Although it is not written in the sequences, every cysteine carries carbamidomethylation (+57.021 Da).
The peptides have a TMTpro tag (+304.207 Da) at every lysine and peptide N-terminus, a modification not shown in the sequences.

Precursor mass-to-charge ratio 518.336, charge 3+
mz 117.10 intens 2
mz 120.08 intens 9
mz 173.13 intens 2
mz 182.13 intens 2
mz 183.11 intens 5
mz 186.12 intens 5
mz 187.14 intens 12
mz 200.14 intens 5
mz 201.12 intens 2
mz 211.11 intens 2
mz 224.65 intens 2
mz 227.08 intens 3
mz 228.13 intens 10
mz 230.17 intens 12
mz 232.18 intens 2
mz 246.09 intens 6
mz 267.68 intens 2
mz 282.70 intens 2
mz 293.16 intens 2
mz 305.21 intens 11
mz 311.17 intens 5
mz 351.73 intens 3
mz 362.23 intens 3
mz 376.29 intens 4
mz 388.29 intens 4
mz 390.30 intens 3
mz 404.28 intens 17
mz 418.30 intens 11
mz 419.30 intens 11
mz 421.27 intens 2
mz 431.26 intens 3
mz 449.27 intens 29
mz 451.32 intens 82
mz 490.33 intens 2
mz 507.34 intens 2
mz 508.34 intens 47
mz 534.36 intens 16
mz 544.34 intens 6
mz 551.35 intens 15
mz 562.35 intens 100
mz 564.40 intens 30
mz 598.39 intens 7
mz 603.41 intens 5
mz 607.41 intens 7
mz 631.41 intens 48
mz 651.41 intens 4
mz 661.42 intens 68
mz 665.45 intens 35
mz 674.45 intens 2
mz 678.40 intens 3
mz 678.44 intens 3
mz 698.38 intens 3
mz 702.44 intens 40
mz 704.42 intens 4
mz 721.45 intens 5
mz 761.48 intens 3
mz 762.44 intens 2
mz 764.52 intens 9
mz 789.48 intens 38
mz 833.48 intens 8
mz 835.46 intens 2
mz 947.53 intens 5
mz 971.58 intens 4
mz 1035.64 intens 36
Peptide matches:
1. GSIVQVTIK, probability 99%
Mods: only the fixed ones | Calculated mass: 1551.9845 Da | Matched intensity: 56% | Bond coverage: 8 of 8 | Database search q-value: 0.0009 | Order not fixed by the main ion series: none
Peak annotations:
mz 117.10 intens 2 = n/a
mz 120.08 intens 9 = n/a
mz 173.13 intens 2 = int. SI-CO
mz 182.13 intens 2 = n/a
mz 183.11 intens 5 = int. SI-H2O
mz 186.12 intens 5 = n/a
mz 187.14 intens 12 = n/a
mz 200.14 intens 5 = int. VQ-CO
mz 201.12 intens 2 = int. SI
mz 211.11 intens 2 = n/a
mz 224.65 intens 2 = n/a
mz 227.08 intens 3 = n/a
mz 228.13 intens 10 = int. VQ
mz 230.17 intens 12 = n/a
mz 232.18 intens 2 = n/a
mz 246.09 intens 6 = n/a
mz 267.68 intens 2 = n/a
mz 282.70 intens 2 = y2++
mz 293.16 intens 2 = n/a
mz 305.21 intens 11 = cleaved tag
mz 311.17 intens 5 = n/a
mz 351.73 intens 3 = n/a
mz 362.23 intens 3 = b1
mz 376.29 intens 4 = n/a
mz 388.29 intens 4 = n/a
mz 390.30 intens 3 = n/a
mz 404.28 intens 17 = n/a
mz 418.30 intens 11 = n/a
mz 419.30 intens 11 = n/a
mz 421.27 intens 2 = a2
mz 431.26 intens 3 = b2-H2O
mz 449.27 intens 29 = b2
mz 451.32 intens 82 = y1
mz 490.33 intens 2 = n/a
mz 507.34 intens 2 = n/a
mz 508.34 intens 47 = n/a
mz 534.36 intens 16 = a3
mz 544.34 intens 6 = b3-H2O
mz 551.35 intens 15 = n/a
mz 562.35 intens 100 = b3
mz 564.40 intens 30 = y2
mz 598.39 intens 7 = n/a
mz 603.41 intens 5 = n/a
mz 607.41 intens 7 = n/a
mz 631.41 intens 48 = n/a
mz 651.41 intens 4 = n/a
mz 661.42 intens 68 = b4
mz 665.45 intens 35 = y3
mz 674.45 intens 2 = n/a
mz 678.40 intens 3 = n/a
mz 678.44 intens 3 = n/a
mz 698.38 intens 3 = n/a
mz 702.44 intens 40 = n/a
mz 704.42 intens 4 = n/a
mz 721.45 intens 5 = n/a
mz 761.48 intens 3 = a5
mz 762.44 intens 2 = n/a
mz 764.52 intens 9 = y4
mz 789.48 intens 38 = b5
mz 833.48 intens 8 = n/a
mz 835.46 intens 2 = n/a
mz 947.53 intens 5 = n/a
mz 971.58 intens 4 = b7-H2O
mz 1035.64 intens 36 = n/a

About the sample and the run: The peptides result from digestion with trypsin. Note that the instrument was Orbitrap Exploris 480. Fragment peaks have been charge-reduced to 1+ wherever their charge could be determined.